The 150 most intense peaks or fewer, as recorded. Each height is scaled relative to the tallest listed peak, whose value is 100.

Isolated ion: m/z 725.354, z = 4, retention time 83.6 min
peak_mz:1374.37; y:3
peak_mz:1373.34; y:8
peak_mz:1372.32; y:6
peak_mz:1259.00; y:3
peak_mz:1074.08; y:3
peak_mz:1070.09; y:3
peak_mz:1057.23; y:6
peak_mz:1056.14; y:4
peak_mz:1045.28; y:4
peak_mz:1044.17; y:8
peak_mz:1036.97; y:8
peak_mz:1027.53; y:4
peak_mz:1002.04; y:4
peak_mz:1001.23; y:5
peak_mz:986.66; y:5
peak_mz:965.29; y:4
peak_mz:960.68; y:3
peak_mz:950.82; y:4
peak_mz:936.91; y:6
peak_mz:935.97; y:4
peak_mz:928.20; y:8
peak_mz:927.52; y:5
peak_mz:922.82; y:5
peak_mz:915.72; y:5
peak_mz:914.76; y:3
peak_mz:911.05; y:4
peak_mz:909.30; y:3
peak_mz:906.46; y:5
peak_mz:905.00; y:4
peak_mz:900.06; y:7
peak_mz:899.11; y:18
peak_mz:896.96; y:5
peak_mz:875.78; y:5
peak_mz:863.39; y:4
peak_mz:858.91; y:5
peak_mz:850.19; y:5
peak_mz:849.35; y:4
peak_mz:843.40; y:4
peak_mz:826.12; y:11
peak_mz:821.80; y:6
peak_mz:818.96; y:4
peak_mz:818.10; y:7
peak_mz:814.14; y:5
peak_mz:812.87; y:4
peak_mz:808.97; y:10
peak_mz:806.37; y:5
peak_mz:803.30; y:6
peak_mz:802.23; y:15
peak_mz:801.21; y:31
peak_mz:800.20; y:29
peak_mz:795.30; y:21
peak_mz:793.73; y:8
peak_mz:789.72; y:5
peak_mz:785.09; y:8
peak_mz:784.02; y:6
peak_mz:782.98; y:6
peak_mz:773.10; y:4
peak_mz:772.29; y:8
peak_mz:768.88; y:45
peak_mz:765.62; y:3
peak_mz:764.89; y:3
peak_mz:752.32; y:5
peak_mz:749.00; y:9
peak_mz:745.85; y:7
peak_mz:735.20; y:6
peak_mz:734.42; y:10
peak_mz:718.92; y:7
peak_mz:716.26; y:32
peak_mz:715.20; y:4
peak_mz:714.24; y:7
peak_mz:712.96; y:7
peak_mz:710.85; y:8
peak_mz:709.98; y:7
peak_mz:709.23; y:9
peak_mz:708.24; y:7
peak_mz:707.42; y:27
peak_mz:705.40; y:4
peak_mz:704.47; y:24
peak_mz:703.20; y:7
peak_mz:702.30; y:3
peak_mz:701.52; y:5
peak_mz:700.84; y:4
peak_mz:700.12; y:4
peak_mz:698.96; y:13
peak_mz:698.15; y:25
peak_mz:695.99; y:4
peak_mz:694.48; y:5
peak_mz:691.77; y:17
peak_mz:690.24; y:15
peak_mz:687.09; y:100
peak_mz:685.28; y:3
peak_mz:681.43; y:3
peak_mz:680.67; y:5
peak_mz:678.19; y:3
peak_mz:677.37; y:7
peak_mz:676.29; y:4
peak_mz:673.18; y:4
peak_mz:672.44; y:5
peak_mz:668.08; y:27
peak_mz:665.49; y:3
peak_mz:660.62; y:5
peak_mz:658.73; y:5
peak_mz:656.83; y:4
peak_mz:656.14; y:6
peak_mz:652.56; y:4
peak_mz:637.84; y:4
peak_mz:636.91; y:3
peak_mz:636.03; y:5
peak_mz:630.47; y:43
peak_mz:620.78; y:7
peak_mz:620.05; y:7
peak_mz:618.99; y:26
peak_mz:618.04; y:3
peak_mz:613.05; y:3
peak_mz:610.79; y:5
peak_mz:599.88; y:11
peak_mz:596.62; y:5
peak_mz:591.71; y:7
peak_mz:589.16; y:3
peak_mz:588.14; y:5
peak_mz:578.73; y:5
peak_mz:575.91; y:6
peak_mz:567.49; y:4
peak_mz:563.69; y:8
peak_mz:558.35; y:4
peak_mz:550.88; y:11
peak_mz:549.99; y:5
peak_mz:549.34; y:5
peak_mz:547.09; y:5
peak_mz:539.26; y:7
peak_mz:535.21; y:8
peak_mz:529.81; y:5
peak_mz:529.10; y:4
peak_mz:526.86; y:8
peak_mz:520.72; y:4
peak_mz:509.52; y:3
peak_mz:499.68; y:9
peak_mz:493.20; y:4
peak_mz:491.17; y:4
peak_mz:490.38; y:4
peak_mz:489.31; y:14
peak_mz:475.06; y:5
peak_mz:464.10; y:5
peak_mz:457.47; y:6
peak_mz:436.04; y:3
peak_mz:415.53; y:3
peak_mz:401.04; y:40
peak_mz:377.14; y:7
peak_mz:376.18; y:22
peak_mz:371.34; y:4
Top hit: [TMT6plex]-YPGHGWAAIGTHTFEFAQFDNFR, 0.99
Modified residues: a TMT 6/10/11-plex tag on the N-terminus | Elemental formula: C134[13C]4H185N34[15N]O35 | Calculated mass: 2897.3877 Da | Matched intensity: 15% | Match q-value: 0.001 | Protein: Galactocerebrosidase (Galc, P54818) | Residues: 657-679 | Organism: Mus musculus | Stretches of unproven order: Y1-G3, H4-A7, I9-T13, F14-E15, N21-R23
Identified fragments:
* 436.04 = y3
* 499.68 = b7^2+
* 526.86 = b13^3+
* 535.21 = b8^2+
* 547.09 = b3
* 550.88 = y4
* 618.99 = b15^3+
* 668.08 = b16^3+
* 691.77 = b17^3+
* 698.15 = y5
* 698.96 = y5 M+1
* 734.42 = b18^3+
* 826.12 = y6
* 928.20 = b15^2+
* 1036.97 = b17^2+

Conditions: Origin (species): Mus musculus. The digestion used trypsin. The peptide ions were fragmented by CID. Low-resolution MS/MS; allow 0.5 m/z on fragment masses.